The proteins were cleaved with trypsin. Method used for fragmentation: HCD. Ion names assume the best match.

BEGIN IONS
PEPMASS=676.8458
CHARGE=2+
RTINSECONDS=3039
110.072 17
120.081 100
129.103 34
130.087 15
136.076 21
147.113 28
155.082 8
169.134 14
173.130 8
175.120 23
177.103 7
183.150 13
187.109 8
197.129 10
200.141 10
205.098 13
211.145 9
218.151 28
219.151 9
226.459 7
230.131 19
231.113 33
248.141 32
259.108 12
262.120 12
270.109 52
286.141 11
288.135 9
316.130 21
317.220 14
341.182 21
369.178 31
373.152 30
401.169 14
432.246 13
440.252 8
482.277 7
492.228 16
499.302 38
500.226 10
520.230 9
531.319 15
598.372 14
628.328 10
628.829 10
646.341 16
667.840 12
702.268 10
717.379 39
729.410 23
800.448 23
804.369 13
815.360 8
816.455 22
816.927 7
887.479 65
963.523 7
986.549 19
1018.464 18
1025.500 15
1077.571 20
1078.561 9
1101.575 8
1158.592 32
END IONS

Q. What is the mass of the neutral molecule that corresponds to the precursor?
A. The value is 1351.677 Da, the product of (m/z − 1.00728) and 2.

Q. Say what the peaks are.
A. 147.113 [y1 +K], 218.151 [y2 +A], 317.220 [y3 +V], 432.246 [y4 +D], 531.319 [y5 +V], 646.341 [y6 +D], 717.379 [y7 +A], 816.455 [y8 +V], 963.523 [y9 +F], 1077.571 [y11 +GG], 129.103 [y1-H2O], 130.087 [y1-NH3], 200.141 [y2-H2O], 628.328 [y6-H2O], 259.108 [b2-NH3], 316.130 [b3-NH3], 373.152 [b4-NH3], 804.369 [b8-H2O], 1018.464 [b10-H2O], 248.141 [a2], 667.840 [precursor-H2O++], 262.120 [internal FGG], 286.141 [internal VAD], 401.169 [internal ADVD], 120.081 [immonium F]

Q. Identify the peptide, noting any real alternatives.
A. QFGGFVADVDVAK (very strong, 99%)

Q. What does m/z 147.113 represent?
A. Assignment for m/z 147.113: y1, i.e. the last residue (K), charge 1+.

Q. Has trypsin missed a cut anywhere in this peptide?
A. Zero missed sites.

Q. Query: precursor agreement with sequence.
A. Theoretical m/z = 676.8459, thus error = -0.1 ppm.